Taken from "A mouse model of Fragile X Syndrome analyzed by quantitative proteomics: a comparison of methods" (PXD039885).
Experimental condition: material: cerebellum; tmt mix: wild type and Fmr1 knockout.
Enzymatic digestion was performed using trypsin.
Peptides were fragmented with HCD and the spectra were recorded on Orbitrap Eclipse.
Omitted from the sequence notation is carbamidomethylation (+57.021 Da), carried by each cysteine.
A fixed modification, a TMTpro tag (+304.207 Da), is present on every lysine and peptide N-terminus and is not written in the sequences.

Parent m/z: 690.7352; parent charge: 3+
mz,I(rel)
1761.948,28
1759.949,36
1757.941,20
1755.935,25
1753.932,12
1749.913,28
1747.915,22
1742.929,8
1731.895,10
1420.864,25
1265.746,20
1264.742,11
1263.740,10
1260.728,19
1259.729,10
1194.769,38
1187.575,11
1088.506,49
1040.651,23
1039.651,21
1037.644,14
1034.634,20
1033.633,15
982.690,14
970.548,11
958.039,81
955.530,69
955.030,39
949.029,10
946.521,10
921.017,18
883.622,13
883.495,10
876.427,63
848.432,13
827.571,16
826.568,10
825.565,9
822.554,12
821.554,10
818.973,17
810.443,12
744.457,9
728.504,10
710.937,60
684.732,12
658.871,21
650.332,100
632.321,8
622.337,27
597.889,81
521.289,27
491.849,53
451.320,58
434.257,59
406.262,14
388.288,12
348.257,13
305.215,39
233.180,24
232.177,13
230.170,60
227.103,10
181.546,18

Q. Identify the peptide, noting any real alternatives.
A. ESEPEPDVKK
Confidence in the match: 99%

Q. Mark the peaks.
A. [(227.103, "int. EP"), (305.215, "tag ion"), (406.262, "a1"), (434.257, "b1"), (451.320, "y1"), (491.849, "y3^2+"), (521.289, "b2"), (597.889, "y5^2+"), (622.337, "a3"), (632.321, "b3-18"), (650.332, "b3"), (684.732, "p-18^3+"), (710.937, "y7^2+"), (744.457, "int. PDVK"), (810.443, "b9^2+"), (818.973, "y9^2+"), (848.432, "a5"), (876.427, "b5"), (883.622, "y2"), (970.548, "int. PEPDVK"), (982.690, "y3"), (1088.506, "b7"), (1187.575, "b8"), (1194.769, "y5"), (1420.864, "y7")]

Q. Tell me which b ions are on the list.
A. b1, b2, b3, b5, b7, b8 and b9.

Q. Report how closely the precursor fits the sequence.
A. We calculate m/z 690.7348, so the error is +0.6 ppm.

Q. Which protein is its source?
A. A-kinase anchor protein 10, mitochondrial (Akap10, O88845), residues 600 to 609.

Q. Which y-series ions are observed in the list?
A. y1, y2, y3, y5, y7 and y9.